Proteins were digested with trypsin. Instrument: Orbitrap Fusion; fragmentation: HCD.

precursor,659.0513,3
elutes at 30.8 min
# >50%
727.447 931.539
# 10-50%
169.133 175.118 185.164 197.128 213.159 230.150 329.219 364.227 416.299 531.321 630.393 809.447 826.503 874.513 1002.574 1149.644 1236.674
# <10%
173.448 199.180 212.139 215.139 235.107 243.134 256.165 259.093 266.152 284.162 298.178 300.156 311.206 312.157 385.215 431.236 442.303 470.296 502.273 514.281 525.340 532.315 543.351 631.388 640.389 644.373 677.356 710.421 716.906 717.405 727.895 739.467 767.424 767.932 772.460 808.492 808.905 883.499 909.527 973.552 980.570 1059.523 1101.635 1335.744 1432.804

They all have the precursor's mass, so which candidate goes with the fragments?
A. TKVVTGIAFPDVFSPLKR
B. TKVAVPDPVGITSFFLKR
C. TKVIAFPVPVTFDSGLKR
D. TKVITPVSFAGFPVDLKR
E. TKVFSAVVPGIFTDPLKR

D, sequence TKVITPVSFAGFPVDLKR. Looking at matched b and y ions, we get 4 for A, 5 for B, 6 for C, 22 for D and 4 for E.

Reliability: high
Fragment matches:
* 175.118 = y1
* 416.299 = y3
* 531.321 = y4
* 630.393 = y5
* 727.447 = y6
* 364.227 = y6^2
* 874.513 = y7
* 931.539 = y8
* 1002.574 = y9
* 1149.644 = y10
* 1236.674 = y11
* 1335.744 = y12
* 1432.804 = y13
* 716.906 = y13^2
* 767.424 = y14^2
* 230.150 = b2
* 329.219 = b3
* 442.303 = b4
* 543.351 = b5
* 739.467 = b7
* 826.503 = b8
* 1101.635 = b11
* 710.421 = y6-17
* 212.139 = b2-18
* 311.206 = b3-18
* 525.340 = b5-18
* 808.492 = b8-18
* 169.133 = PV-28 internal
* 185.164 = VI-28 internal
* 197.128 = PV internal
* 213.159 = VI internal
* 215.139 = IT internal
* 235.107 = SF internal
* 266.152 = PVS-18 internal
* 284.162 = PVS internal
* 298.178 = TPV internal
* 312.157 = PVD internal
* 717.405 = y13^2 13C
* 767.932 = y14^2 13C